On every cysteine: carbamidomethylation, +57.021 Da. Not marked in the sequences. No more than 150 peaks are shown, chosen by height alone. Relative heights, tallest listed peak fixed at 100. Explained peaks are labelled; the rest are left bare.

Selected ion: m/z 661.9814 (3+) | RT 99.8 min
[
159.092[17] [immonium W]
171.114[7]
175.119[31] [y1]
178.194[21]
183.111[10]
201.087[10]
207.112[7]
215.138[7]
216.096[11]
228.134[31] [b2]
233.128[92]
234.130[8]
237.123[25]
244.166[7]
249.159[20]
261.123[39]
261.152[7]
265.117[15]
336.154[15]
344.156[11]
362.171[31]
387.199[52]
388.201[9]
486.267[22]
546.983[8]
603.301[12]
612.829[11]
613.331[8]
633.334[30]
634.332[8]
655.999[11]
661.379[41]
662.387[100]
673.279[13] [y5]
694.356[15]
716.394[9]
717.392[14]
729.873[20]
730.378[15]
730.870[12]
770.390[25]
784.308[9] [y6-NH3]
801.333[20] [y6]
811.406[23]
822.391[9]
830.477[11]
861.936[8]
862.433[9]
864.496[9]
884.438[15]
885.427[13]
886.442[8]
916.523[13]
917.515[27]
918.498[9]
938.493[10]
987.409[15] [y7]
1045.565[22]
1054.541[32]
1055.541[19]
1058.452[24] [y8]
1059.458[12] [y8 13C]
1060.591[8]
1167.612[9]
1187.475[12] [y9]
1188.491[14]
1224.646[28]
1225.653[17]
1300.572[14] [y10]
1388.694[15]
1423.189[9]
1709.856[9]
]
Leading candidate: LNLSQQLEAWQDDMHR
P(correct): 0.99
Modified residues: none; Calculated mass: 1982.9269 Da; Matched intensity: 15%; Backbone bonds with an ion: 8 of 15; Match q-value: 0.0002; From protein: BICD family-like cargo adapter 1 (BICDL1, Q6ZP65); Precursor neutral mass: 1982.922 Da

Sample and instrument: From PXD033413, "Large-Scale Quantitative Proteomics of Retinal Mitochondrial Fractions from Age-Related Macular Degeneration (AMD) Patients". The sample was prepared from Homo sapiens. Conditions of this sample: material: retinal pigment epithelium, organelle-enriched fraction; clinical group: early AMD (Minnesota Grading System stage 2). Proteins were cut into peptides with trypsin. What were the spectra measured on? Orbitrap Fusion Lumos.